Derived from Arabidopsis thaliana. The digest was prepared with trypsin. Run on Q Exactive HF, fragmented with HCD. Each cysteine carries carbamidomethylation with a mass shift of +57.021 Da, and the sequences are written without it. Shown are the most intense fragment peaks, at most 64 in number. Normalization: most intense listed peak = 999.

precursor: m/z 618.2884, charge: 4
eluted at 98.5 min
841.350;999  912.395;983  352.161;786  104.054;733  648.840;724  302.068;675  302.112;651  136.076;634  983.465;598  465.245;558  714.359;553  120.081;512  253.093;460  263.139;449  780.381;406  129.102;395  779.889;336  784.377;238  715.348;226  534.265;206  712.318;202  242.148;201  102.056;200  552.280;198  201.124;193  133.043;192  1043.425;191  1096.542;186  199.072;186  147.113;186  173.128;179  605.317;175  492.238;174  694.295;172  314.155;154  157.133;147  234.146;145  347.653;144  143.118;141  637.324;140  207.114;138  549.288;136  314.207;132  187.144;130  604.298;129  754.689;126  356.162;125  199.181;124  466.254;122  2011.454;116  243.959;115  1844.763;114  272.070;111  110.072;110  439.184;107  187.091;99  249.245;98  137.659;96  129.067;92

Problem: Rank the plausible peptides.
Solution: DHVLSCEAMMSLLAQFHEHSK (confident)

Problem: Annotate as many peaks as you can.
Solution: 147.113 -> y1, 234.146 -> y2, 784.377 -> y6, 983.465 -> y8, 492.238 -> y8^2+, 1096.542 -> y9, 605.317 -> y10^2+, 648.840 -> y11^2+, 714.359 -> y12^2+, 779.889 -> y13^2+, 253.093 -> b2, 352.161 -> b3, 465.245 -> b4, 552.280 -> b5, 712.318 -> b6, 841.350 -> b7, 912.395 -> b8, 1043.425 -> b9, 129.102 -> y1-18, 534.265 -> b5-18, 694.295 -> b6-18, 347.653 -> b6-18^2+, 173.128 -> int LS-28, 201.124 -> int LS, 314.207 -> int SLL, 102.056 -> E immonium, 104.054 -> M immonium, 110.072 -> H immonium, 120.081 -> F immonium, 133.043 -> C(cam) immonium

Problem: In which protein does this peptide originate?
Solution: Importin subunit alpha-6 (IMPA6, Q9FWY7), residues 198 to 218; the same sequence is also encoded elsewhere (other genes: 3).

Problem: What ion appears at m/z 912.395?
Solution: The peak at m/z 912.395 belongs to b8, i.e. the first 8 residues (DHVLSCEA), charge 1+.

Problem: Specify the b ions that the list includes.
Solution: b2, b3, b4, b5, b6, b7, b8 and b9.